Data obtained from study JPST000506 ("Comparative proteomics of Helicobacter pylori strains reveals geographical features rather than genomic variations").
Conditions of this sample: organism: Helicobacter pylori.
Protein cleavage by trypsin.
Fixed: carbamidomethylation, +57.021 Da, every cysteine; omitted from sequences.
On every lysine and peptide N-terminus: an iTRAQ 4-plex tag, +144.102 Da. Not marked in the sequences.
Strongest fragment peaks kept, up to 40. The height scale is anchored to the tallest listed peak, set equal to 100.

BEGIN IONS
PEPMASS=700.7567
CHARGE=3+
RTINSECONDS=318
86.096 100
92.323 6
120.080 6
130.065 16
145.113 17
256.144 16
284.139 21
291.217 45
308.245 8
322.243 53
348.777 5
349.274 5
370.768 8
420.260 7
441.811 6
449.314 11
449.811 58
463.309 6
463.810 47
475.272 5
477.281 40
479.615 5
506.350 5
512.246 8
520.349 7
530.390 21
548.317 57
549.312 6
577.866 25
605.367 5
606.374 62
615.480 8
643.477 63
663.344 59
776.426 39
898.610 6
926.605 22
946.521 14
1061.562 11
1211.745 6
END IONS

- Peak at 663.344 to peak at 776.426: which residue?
  The interval measures 113.082 and matches leucine or isoleucine (L/I), residue mass 113.084.

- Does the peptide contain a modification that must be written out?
  Modifications to report: none.

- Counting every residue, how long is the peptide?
  15 residues in total.

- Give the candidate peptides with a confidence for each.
  KLLPWIDGLLDAGEK
Estimated confidence: near certain

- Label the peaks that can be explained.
  291.217: y1
420.260: y2
477.281: y3
548.317: y4
663.344: y5
776.426: y6
946.521: y8
1061.562: y9
530.390: b2
643.477: b3
322.243: b3(2+)
370.768: b4(2+)
926.605: b5
463.810: b5(2+)
520.349: b6(2+)
577.866: b7(2+)
1211.745: b8
606.374: b8(2+)
615.480: a3
898.610: a5
256.144: internal PW-CO
284.139: internal PW
86.096: immonium L/I

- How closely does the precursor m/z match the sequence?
  Against the calculated m/z of 700.7525, the error is +6.0 ppm.

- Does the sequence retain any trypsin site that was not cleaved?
  Cleavage did not occur after K1; the total is 1.

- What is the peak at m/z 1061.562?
  m/z 1061.562 corresponds to y9, i.e. the last 9 residues (DGLLDAGEK), charge 1+.